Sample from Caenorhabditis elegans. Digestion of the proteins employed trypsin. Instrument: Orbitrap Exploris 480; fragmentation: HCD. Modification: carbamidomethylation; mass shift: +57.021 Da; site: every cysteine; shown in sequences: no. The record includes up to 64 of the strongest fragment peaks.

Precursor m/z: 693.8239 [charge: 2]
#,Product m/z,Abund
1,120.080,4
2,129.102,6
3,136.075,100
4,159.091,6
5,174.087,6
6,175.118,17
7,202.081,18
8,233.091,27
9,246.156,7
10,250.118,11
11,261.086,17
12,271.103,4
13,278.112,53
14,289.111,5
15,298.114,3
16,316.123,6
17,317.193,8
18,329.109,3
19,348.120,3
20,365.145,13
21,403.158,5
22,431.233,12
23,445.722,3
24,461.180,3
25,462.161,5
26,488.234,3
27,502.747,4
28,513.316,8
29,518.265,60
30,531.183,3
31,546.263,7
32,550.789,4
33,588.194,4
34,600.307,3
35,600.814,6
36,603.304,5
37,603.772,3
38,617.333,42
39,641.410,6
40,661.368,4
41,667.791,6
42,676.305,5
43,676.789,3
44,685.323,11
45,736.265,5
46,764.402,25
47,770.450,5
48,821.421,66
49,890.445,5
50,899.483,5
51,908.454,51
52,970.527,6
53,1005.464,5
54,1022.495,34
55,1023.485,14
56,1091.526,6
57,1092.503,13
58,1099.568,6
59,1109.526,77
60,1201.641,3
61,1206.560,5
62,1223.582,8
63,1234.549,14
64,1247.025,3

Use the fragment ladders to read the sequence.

The precursor appears at m/z 693.8239 with charge 2+; its neutral mass is 1385.633 Da.

From a start of water plus a proton (19.018), the y ions read from the C-terminal end:
y1 175.118: +156.100 = R
y2 246.156: +71.038 = A
y3 317.193: +71.037 = A
y4 431.233: +114.040 = N
y5 518.265: +87.032 = S
y6 617.333: +99.068 = V
y7 764.402: +147.069 = F
y8 821.421: +57.019 = G
y9 908.454: +87.033 = S
y10 1022.495: +114.041 = N
y11 1109.526: +87.031 = S
The gap from the last y ion to the whole peptide (MH+) is 277.11, which corresponds to tentatively N + Y, order unknown

The b ions, taken from the N-terminus, build up from a proton (1.007):
b2 278.112: +277.105 = tentatively N + Y, order unknown
b3 365.145: +87.033 = S

Sequence with mass gaps: [277.105 Da]SNSGFVSNAAR.

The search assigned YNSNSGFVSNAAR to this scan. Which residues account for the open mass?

277.105 = YN (calculated 277.106)
Calculated mass 1385.632 Da; observed 1385.633 Da.

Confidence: 99%
Annotated peaks: 175.118 [y1], 246.156 [y2], 317.193 [y3], 431.233 [y4], 518.265 [y5], 617.333 [y6], 764.402 [y7], 821.421 [y8], 908.454 [y9], 1022.495 [y10], 1109.526 [y11], 278.112 [b2], 365.145 [b3], 600.307 [y6-NH3], 890.445 [y9-H2O], 445.722 [y9-H2O++], 1005.464 [y10-NH3], 502.747 [y10-H2O++], 1091.526 [y11-H2O], 1092.503 [y11-NH3], 546.263 [y11-H2O++], 603.772 [y12-NH3++], 261.086 [b2-NH3], 348.120 [b3-NH3], 461.180 [b4-H2O], 462.161 [b4-NH3], 250.118 [a2], 174.087 [int NS-CO], 202.081 [int NS], 271.103 [int SNS-H2O], 289.111 [int SNS], 298.114 [int NSN-H2O], 316.123 [int NSN], 403.158 [int NSNS], 120.080 [immonium F], 136.075 [immonium Y]